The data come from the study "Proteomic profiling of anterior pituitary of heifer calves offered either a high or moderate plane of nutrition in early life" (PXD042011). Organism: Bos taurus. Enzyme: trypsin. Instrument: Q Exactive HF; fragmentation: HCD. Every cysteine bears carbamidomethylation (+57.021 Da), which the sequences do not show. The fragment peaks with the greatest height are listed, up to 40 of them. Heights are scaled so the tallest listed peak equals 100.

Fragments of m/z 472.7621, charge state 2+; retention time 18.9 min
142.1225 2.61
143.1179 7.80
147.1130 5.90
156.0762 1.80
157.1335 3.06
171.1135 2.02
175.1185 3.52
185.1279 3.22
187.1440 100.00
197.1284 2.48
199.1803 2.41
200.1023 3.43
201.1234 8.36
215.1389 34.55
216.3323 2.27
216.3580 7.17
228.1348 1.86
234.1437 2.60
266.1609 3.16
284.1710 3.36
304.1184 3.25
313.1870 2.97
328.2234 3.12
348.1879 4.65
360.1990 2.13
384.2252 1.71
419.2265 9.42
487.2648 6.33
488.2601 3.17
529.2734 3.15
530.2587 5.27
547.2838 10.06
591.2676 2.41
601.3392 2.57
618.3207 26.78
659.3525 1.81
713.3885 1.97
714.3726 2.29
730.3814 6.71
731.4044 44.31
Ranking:
#1 TLEIQGQR | 99%
Calculated monoisotopic mass: 943.5087 Da | Share of listed intensity explained: 45% | Protein: RAB43, member RAS onco family (RAB43, A0A3Q1M591) | Protein positions: 57-64
Marked peaks:
ion	m/z
y1	175.1185
y3	360.1990
y4	488.2601
y5	601.3392
y6	730.3814
b2	215.1389
b2-H2O	197.1284
a2	187.1440
Probable co-eluting peptide: TLLAQANSK [z=2] - y1 147.1130, y2 234.1437, b3 328.2234, y3 348.1879, y4 419.2265, y5 547.2838, y6 618.3207, y7 731.4044